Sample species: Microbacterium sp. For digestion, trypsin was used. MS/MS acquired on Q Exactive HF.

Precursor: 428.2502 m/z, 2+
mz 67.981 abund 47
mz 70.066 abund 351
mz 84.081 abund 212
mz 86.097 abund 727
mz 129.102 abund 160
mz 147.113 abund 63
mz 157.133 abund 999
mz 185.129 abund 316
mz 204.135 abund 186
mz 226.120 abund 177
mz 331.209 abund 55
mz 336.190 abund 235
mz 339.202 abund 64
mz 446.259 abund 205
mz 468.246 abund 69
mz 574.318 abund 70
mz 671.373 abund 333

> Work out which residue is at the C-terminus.
Lysine (K)

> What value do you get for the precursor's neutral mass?
Evaluating 2 × (m/z − 1.00728) gives 854.486 Da.

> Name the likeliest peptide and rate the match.
* ALPQLEGK 0.99

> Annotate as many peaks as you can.
70.07 is imm P; 84.08 is imm K-NH3; 86.10 is imm L/I; 129.10 is y1-H2O; 147.11 is y1; 157.13 is a2; 185.13 is b2; 204.14 is y2; 226.12 is PQ internal; 336.19 is y6++; 339.20 is LPQ internal; 446.26 is y4; 468.25 is PQLE internal; 574.32 is y5; 671.37 is y6